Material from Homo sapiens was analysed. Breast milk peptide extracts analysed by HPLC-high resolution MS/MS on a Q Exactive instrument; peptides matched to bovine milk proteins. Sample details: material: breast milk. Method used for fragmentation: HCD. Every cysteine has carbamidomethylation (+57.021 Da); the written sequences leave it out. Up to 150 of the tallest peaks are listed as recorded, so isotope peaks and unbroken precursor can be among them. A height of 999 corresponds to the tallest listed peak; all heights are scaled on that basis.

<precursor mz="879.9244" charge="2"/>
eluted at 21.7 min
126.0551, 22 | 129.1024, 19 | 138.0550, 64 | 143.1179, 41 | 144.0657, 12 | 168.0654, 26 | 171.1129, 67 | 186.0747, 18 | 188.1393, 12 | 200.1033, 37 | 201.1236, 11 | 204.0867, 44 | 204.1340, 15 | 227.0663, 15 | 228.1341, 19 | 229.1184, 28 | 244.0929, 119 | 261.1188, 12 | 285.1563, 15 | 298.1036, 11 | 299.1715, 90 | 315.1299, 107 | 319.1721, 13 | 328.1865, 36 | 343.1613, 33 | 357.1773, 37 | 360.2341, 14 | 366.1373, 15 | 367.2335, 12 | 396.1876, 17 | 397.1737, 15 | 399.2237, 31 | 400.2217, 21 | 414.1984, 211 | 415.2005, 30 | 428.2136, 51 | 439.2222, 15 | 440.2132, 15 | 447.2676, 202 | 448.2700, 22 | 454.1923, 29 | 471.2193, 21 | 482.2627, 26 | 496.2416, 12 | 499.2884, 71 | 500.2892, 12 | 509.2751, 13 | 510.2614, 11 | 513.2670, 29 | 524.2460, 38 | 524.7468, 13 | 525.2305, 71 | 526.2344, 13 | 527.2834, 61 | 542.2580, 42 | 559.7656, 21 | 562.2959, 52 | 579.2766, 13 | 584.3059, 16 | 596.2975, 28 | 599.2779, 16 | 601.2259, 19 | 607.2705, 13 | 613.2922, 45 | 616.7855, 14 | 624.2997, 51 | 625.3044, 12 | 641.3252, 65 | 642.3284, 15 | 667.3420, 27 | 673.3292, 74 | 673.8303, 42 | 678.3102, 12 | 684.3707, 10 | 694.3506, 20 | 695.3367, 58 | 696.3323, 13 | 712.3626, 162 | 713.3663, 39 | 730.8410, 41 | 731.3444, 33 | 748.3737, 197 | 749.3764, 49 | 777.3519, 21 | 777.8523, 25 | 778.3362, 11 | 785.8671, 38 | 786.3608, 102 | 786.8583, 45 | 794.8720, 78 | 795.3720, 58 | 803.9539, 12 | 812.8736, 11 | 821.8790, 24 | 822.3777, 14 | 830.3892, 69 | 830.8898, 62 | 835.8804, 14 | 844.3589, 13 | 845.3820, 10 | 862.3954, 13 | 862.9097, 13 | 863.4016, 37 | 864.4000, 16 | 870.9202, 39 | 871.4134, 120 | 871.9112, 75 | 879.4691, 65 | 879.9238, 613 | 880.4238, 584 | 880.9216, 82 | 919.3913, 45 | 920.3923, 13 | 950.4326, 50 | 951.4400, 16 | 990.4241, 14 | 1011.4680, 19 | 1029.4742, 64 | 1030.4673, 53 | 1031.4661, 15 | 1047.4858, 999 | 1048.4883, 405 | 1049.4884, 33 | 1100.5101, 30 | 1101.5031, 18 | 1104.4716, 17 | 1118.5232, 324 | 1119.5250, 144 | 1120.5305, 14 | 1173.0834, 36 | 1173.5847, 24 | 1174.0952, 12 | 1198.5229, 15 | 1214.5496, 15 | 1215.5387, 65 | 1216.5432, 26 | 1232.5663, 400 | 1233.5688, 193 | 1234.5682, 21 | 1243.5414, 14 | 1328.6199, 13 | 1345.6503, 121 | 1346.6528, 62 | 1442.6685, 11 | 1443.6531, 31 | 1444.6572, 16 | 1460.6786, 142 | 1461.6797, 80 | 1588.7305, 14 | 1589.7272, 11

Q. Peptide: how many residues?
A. Length: 16 residues.

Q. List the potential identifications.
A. VAQDLNAPSDWDSRGK
Match confidence: 99%
Lower-ranked matches: none

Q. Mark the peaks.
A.
* 204.13 = y2
* 360.23 = y3
* 447.27 = y4
* 562.30 = y5
* 748.37 = y6
* 863.40 = y7
* 950.43 = y8
* 1047.49 = y9
* 524.25 = y9++
* 1118.52 = y10
* 559.77 = y10++
* 1232.57 = y11
* 616.79 = y11++
* 1345.65 = y12
* 673.33 = y12++
* 1460.68 = y13
* 730.84 = y13++
* 1588.73 = y14
* 794.87 = y14++
* 830.39 = y15++
* 171.11 = b2
* 299.17 = b3
* 414.20 = b4
* 527.28 = b5
* 641.33 = b6
* 712.36 = b7
* 1011.47 = b10
* 129.10 = y1-H2O
* 1029.47 = y9-H2O
* 1100.51 = y10-H2O
* 1214.55 = y11-H2O
* 1215.54 = y11-NH3
* 1328.62 = y12-NH3
* 1442.67 = y13-H2O
* 1443.65 = y13-NH3
* 785.87 = y14-H2O++
* 786.36 = y14-NH3++
* 821.88 = y15-NH3++
* 396.19 = b4-H2O
* 397.17 = b4-NH3
* 509.28 = b5-H2O
* 510.26 = b5-NH3
* 624.30 = b6-NH3
* 694.35 = b7-H2O
* 695.34 = b7-NH3
* 143.12 = a2
* 499.29 = a5
* 684.37 = a7
* 870.92 = p-H2O++
* 871.41 = p-NH3++
* 879.92 = p++
* 200.10 = internal AQ
* 201.12 = internal DL-CO
* 228.13 = internal LN
* 229.12 = internal DL
* 244.09 = internal QD
* 315.13 = internal AQD
* 343.16 = internal DLN
* 357.18 = internal QDL
* 428.21 = internal AQDL
* 471.22 = internal QDLN
* 601.23 = internal PSDWD
* 415.20 = b4 isotope
* 448.27 = y4 isotope
* 500.29 = a5 isotope
* 524.75 = y9++ isotope
* 625.30 = b6-NH3 isotope
* 642.33 = b6 isotope
* 673.83 = y12++ isotope
* 713.37 = b7 isotope
* 731.34 = y13++ isotope
* 749.38 = y6 isotope
* 786.86 = y14-NH3++ isotope
* 795.37 = y14++ isotope
* 822.38 = y15-NH3++ isotope
* 830.89 = y15++ isotope
* 864.40 = y7 isotope
* 871.91 = p-NH3++ isotope
* 880.42 = p++ isotope
* 880.92 = p++ 2nd isotope
* 951.44 = y8 isotope
* 1048.49 = y9 isotope
* 1049.49 = y9 2nd isotope
* 1119.53 = y10 isotope
* 1120.53 = y10 2nd isotope
* 1216.54 = y11-NH3 isotope
* 1233.57 = y11 isotope
* 1234.57 = y11 2nd isotope
* 1346.65 = y12 isotope
* 1444.66 = y13-NH3 isotope
* 1461.68 = y13 isotope
* 1589.73 = y14 isotope

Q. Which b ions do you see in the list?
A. b2, b3, b4, b5, b6, b7 and b10.

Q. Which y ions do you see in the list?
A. y2, y3, y4, y5, y6, y7, y8, y9, y10, y11, y12, y13, y14 and y15.